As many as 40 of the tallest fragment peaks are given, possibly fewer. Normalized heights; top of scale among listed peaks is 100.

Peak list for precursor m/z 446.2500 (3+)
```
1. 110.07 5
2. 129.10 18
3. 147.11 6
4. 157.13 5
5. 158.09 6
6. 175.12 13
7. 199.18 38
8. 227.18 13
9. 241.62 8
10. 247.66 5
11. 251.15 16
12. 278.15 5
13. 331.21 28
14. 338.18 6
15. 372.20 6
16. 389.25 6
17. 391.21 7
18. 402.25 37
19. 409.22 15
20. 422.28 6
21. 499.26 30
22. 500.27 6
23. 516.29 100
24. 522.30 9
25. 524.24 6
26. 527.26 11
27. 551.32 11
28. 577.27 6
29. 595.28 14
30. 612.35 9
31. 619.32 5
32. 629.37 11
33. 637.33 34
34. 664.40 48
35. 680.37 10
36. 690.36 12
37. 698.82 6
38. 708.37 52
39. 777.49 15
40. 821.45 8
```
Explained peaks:
m/z 175.12: y1 +R
m/z 331.21: y3 +GV
m/z 402.25: y4 +A
m/z 516.29: y5 +N
m/z 629.37: y6 +L
m/z 251.15: b2 +IH
m/z 338.18: b3 +S
m/z 409.22: b4 +A
m/z 522.30: b5 +I
m/z 637.33: b6 +D
m/z 708.37: b7 +A
m/z 821.45: b8 +L
m/z 158.09: y1-NH3
m/z 499.26: y5-NH3
m/z 612.35: y6-NH3
m/z 391.21: b4-H2O
m/z 619.32: b6-H2O
m/z 690.36: b7-H2O
m/z 680.37: a7
m/z 110.07: Imm-H
Putative peptide: IHSAIDALNAGVR (very strong)
Modified residues: none
Molecular formula: C57H97N19O18
Error: +1.7 ppm
Intensity explained: 63%
Protein match: Acetylglutamate kinase (argB, B2URE3)
Location: 253-265
Observed mass: 1335.728 Da
Looks chimeric with: LLLEKFK/2 at m/z 445.79, with y1 147.11, b2 227.18, y3 422.28, y4 551.32, y5 664.40, y6 777.49

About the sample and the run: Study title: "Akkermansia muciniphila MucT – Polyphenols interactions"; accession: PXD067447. Species of origin: Akkermansia muciniphila ATCC BAA-835. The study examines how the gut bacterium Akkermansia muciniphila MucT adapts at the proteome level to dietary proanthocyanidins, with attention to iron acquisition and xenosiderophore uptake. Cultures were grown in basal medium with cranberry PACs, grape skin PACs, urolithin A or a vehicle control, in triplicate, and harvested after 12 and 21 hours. Conditions of this sample: strain: MucT (ATCC BAA-835); material: cells; medium: basal medium; treatment: vehicle control; time: 21 h. Digest: trypsin. Instrument: Orbitrap Exploris 480, HCD.